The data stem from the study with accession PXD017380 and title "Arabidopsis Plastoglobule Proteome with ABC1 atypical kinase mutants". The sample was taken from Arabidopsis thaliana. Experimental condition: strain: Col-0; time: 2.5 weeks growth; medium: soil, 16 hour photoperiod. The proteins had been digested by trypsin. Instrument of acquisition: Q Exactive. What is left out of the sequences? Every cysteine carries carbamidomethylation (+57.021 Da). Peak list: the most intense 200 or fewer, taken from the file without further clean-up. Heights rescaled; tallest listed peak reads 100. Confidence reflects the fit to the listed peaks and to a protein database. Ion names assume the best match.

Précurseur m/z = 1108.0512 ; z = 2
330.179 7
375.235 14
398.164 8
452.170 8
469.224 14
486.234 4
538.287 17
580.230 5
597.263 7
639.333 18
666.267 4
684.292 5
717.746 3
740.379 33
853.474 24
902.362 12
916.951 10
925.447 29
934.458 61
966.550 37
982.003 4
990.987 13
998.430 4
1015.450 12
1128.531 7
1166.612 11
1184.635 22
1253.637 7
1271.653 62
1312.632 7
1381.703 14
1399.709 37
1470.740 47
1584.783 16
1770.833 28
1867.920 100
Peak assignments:
m/z 538.287: y4+
m/z 639.333: y5+ +T
m/z 740.379: y6+ +T
m/z 853.474: y7+ +L
m/z 966.550: y8+ +L
m/z 1184.635: y9+ +W[Dioxidation]
m/z 1271.653: y10+ +S
m/z 1399.709: y11+ +Q
m/z 1470.740: y12+ +A
m/z 1584.783: y13+ +N
m/z 1770.833: y15+ +AD
m/z 1867.920: y16+ +P
m/z 934.458: y16++
m/z 990.987: y17++ +L
m/z 1166.612: y9-H2O+
m/z 1253.637: y10-H2O+
m/z 1381.703: y11-H2O+
m/z 925.447: y16-H2O++
m/z 982.003: y17-H2O++
m/z 330.179: b3-H2O+
m/z 398.164: int PADN
m/z 597.263: int PADNAQ
Matches: {"FSLPADNAQSW[Dioxidation]LLTTYLDK": "probable"}
Elemental formula: C101H151N23O33
Calculated mass: 2214.0845 Da
Precursor mass error: +1.5 ppm
Explained intensity: 85%
Bonds covered: 13 of 18
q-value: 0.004
Measured neutral mass: 2214.088 Da